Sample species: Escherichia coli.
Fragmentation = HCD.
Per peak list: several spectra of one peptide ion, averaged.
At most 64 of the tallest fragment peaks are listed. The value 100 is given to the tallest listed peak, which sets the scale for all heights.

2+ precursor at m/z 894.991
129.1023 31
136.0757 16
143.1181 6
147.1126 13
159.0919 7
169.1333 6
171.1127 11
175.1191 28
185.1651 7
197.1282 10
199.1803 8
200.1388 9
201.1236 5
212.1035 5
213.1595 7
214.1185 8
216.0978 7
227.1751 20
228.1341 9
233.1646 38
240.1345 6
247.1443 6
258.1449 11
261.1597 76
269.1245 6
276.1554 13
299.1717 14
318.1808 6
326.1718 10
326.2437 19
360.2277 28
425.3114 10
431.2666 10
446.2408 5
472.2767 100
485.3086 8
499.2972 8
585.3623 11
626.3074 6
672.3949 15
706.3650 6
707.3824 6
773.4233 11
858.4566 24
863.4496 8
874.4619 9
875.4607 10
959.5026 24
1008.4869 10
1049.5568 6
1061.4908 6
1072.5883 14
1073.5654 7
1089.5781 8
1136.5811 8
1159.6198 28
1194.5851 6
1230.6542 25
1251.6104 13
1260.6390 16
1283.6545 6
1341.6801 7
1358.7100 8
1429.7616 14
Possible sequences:
  LFVAQASLTGESLPVEK - 0.99
Elemental formula: C81H133N19O26
Matched intensity: 63%
Bonds covered: 13 of 16
Protein match: Magnesium-transporting ATPase, P-type 1 (mgtA, P0ABB8)
Position in protein: 205-221
Protein's organism: Escherichia coli
Assignments:
m/z 147.11: y1
m/z 276.16: y2
m/z 472.28: y4
m/z 585.36: y5
m/z 672.39: y6
m/z 858.46: y8
m/z 959.50: y9
m/z 1072.59: y10
m/z 1159.62: y11
m/z 1230.65: y12
m/z 1358.71: y13
m/z 1429.76: y14
m/z 261.16: b2
m/z 360.23: b3
m/z 431.27: b4
m/z 129.10: y1-H2O
m/z 258.14: y2-H2O
m/z 1341.68: y13-NH3
m/z 233.16: a2
m/z 143.12: internal VA-CO
m/z 169.13: internal PV-CO
m/z 171.11: internal VA
m/z 197.13: internal PV
m/z 201.12: internal SL
m/z 247.14: internal FV
m/z 299.17: internal VAQ
m/z 318.18: internal FVA
m/z 326.17: internal PVE
m/z 446.24: internal FVAQ